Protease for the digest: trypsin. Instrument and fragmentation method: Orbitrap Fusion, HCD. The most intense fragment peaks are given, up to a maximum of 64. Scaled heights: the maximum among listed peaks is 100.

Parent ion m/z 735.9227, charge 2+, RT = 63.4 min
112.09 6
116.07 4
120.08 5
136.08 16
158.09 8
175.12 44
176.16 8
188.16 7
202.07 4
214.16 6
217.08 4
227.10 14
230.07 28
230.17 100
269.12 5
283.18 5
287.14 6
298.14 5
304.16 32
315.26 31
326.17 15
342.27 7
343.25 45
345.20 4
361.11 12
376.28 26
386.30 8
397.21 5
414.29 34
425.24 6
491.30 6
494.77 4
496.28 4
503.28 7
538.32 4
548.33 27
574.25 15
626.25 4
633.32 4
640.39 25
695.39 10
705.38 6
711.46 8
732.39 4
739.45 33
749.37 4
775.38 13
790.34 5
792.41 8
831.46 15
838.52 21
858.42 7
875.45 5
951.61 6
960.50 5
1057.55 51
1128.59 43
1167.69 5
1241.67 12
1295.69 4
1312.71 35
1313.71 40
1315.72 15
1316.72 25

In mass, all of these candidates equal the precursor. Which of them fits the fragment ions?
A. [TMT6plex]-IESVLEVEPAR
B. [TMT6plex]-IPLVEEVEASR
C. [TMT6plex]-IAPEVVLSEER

C; [TMT6plex]-IAPEVVLSEER.

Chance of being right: 99%
Labelled peaks: cleaved tag 230.17 | y9 1057.55 | b1 343.25 | y1 175.12 | y10 1128.59 | b2 414.29 | b5 739.45 | y2 304.16 | a1 315.26 | b4 640.39 | b6 838.52 | y7 831.46 | PEV internal 326.17 | PE internal 227.10 | a5 711.46 | y1-NH3 158.09 | a2 386.30 | b7 951.61 | Imm-R-NH3 112.09 | PEVV internal 425.24 | y2-NH3 287.14 | APEV internal 397.21 | APE internal 298.14 | b9 1167.69 | y8 960.50 | SE internal 217.08 | y6 732.39 | PEVVL internal 538.32 | y5 633.32